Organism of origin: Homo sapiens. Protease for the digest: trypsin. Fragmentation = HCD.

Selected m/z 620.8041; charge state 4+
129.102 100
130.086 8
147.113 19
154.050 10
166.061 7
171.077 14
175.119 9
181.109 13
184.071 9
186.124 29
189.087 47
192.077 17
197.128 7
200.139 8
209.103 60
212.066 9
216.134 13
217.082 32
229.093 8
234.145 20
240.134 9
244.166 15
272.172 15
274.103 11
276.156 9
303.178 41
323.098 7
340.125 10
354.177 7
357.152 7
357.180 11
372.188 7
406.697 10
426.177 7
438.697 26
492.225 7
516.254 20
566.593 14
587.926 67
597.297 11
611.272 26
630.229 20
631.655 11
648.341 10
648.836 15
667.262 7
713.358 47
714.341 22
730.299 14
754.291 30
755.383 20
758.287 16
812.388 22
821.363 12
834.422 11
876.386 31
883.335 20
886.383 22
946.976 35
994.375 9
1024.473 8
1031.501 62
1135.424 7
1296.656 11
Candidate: SEGEGKPQGEGKPASQ[Deamidated]AKPESQPR
How sure: fairly confident, 85%
Modifications: deamidation on Q16 | Formula: C102H166N32O40 | Calculated mass: 2479.1939 Da | Error: -2.7 ppm | Intensity explained: 24% | Neutral mass: 2479.187 Da
What each peak is: 175.12 = y1; 189.09 = a2; 217.08 = b2; 272.17 = y2; 274.10 = b3; 357.18 = y6++; 372.19 = internal GEGK; 597.30 = internal PQGEGK; 631.66 = y18+++; 648.84 = y12++; 713.36 = y6; 755.38 = y22+++; 834.42 = y16++; 946.98 = y18++; 1296.66 = y12